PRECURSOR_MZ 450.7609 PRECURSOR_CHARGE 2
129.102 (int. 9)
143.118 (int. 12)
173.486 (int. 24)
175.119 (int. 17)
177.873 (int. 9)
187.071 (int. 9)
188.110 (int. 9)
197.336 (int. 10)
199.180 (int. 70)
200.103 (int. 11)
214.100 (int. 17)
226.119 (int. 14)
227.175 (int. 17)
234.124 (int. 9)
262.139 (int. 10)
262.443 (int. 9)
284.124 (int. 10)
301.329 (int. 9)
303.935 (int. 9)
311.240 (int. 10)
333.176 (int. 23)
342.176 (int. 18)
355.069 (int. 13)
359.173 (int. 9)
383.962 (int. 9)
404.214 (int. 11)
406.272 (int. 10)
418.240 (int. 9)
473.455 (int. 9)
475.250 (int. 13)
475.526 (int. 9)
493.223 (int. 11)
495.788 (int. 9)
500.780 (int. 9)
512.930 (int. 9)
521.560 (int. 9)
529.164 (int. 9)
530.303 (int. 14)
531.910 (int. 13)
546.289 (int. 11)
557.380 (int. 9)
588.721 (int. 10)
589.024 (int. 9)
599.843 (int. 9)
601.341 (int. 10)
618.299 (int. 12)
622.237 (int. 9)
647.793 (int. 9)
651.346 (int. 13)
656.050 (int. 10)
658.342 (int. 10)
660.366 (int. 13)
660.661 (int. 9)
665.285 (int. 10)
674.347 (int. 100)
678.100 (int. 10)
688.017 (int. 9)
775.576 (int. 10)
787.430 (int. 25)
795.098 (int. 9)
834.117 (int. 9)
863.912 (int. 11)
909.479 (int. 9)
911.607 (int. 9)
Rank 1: LLGAAAAADK (99%)
PTMs: none
Precursor mass error: -0.4 ppm
Intensity explained: 35%
Backbone bonds with an ion: 7 of 9
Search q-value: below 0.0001
Protein match: type I protein arginine methyltransferase (CHLRE_02g141626v5, A0A2K3E4A6)
Residues: 868-877
Species: Chlamydomonas reinhardtii
Measured neutral mass: 899.507 Da
Ions assigned: 129.102 is y1-H2O+ | 199.180 is a2+ | 200.103 is int GAA | 227.175 is b2+ | 262.139 is y2+ | 333.176 is y3+ | 404.214 is y4+ | 475.250 is y5+ | 546.289 is y6+ | 674.347 is y8+ | 787.430 is y9+

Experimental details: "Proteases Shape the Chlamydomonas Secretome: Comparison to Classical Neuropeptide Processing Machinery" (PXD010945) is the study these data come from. Organism of origin: Chlamydomonas reinhardtii. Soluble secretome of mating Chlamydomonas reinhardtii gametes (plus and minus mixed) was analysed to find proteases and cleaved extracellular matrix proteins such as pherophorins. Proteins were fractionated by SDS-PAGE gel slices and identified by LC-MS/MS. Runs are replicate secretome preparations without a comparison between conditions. Experimental condition: material: soluble secretome of mating gametes; extract: SDS-PAGE gel slice, tryptic digest. The enzyme used for digestion was trypsin. These spectra were measured on Orbitrap Fusion.